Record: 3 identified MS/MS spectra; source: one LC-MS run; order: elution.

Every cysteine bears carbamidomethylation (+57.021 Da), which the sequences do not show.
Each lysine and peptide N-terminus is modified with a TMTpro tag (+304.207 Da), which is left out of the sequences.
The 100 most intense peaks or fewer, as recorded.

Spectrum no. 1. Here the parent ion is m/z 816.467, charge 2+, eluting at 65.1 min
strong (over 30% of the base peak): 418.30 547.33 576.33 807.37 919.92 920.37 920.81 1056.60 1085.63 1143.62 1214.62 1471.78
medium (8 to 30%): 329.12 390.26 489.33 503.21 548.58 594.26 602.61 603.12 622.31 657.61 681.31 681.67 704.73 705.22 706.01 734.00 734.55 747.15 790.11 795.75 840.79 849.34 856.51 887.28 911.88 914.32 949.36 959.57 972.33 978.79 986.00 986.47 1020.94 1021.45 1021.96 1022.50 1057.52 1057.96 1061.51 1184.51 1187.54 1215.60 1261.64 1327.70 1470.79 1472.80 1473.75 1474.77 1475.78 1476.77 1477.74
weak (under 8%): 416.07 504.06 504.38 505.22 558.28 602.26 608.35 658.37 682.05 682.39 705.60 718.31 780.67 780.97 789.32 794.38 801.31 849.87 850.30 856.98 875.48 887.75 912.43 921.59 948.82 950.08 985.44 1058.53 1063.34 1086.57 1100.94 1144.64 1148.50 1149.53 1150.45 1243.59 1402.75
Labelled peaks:
ion	m/z
y5	547.33
y9	959.57
y10	1056.60
y11	1143.62
y12	1214.62
b1	418.30
b2	489.33
b3	576.33
b8	1085.63
b3-H2O	558.28
a1	390.26
p-H2O^2	807.37
y10 M+1	1057.52
b8 M+1	1086.57
y11 M+1	1144.64
y12 M+1	1215.60
Matches:
* LASPPTVDVSVSR 98%
Residues the ladder does not order: P5-D8, V9-R13

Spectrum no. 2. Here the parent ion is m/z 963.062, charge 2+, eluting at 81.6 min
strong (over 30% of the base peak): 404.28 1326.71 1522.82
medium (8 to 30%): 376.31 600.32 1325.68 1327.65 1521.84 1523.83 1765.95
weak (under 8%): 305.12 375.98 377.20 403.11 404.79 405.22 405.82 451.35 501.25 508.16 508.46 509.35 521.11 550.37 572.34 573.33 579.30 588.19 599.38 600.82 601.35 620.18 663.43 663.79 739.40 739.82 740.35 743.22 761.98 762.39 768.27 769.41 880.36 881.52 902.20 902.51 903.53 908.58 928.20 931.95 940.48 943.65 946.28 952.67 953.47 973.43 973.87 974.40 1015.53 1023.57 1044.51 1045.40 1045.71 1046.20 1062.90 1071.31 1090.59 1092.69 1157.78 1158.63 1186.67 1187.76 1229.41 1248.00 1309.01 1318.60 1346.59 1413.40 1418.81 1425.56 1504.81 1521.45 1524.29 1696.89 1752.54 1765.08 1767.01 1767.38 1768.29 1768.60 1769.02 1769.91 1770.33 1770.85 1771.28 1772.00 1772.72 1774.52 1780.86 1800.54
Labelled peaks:
ion	m/z
y4	739.40
y5	902.51
y6	973.43
y7	1044.51
y10	1325.68
y10^2	663.79
y12	1521.84
b1	404.28
b3	600.32
b6	881.52
b8	1023.57
a1	376.31
a3	572.34
a9	1158.63
y7 M+1	1045.40
Matches:
* VPVPALAAYCAGK 99%
Protein: Short-chain dehydrogenase/reductase SDR (KY5_0701, A0A291Q1X7) | Residues the ladder does not order: P2-V3, P4-L6, C10-K13

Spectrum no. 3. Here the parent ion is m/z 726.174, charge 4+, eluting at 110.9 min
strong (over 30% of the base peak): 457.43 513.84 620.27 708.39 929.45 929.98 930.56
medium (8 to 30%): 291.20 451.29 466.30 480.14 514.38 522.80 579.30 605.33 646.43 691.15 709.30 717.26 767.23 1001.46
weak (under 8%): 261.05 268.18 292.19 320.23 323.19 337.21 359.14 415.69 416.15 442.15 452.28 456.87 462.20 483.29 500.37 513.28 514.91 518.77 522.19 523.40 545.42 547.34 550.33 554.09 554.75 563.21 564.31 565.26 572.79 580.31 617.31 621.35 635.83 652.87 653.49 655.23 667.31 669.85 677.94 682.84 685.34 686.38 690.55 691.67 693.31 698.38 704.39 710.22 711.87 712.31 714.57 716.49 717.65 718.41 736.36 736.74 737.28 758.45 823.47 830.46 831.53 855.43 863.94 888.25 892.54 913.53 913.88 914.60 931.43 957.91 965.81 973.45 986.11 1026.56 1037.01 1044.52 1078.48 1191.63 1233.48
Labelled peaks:
ion	m/z
y15^2	767.23
y18^2	929.98
y18^3	620.27
b2	547.34
b3	646.43
b4	717.26
b5	830.46
b6^2	466.30
b7^2	522.80
Matches:
* EIVALTLPDLAQVPAVAATLDHLAR 90%
Protein: Putative LysR-family transcriptional regulator (KY5_4854, A0A291QE25) | Residues the ladder does not order: E1-I2, P8-L10, A11-R25

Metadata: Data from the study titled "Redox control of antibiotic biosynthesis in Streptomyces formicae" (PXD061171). Organism: Streptomyces formicae. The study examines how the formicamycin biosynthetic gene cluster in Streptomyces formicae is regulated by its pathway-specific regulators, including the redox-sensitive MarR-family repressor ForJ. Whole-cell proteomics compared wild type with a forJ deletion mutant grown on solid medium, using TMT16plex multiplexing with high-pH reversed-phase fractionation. Sample conditions: material: whole-cell biomass; medium: SFM agar; time: 5 days growth. The protein sample was treated with trypsin for digestion. Fragment spectra were generated by CID and measured on Orbitrap Eclipse. Low-resolution MS/MS; allow 0.5 m/z on fragment masses.